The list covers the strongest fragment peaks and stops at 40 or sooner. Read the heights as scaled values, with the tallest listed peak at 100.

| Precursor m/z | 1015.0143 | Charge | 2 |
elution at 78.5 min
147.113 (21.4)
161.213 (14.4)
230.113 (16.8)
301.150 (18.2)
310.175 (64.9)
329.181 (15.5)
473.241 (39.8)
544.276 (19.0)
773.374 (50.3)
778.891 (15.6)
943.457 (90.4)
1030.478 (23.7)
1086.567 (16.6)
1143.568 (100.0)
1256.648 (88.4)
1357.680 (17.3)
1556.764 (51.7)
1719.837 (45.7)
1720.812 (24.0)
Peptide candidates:
1. GVLDRDTADSLITQAYYK [almost certain]
Modified residues: none | Calculated monoisotopic mass: 2028.0164 Da | Share of listed intensity explained: 93% | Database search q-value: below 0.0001 | Protein: TcaA 4th domain-containing protein (IGS65_005415, A0AAX1JZY9) | Location: 407-424 | Taxon: Streptococcus mutans
Annotation: 147.113 -> y1; 230.113 -> TQ internal; 301.150 -> TQA internal; 310.175 -> y2; 473.241 -> y3; 544.276 -> y4; 773.374 -> y6; 778.891 -> b15^2; 943.457 -> b9; 1030.478 -> b10; 1086.567 -> y9; 1143.568 -> b11; 1256.648 -> b12; 1357.680 -> b13; 1556.764 -> b15; 1719.837 -> b16

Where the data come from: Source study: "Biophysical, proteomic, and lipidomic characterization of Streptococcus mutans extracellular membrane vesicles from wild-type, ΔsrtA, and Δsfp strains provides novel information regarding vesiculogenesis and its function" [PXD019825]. Organism of origin: Streptococcus mutans serotype C. Sample conditions: material: cytoplasmic membrane; medium: Terleckyj defined medium; genotype: srtA deletion. The proteins had been digested by trypsin. Measured on Q Exactive HF.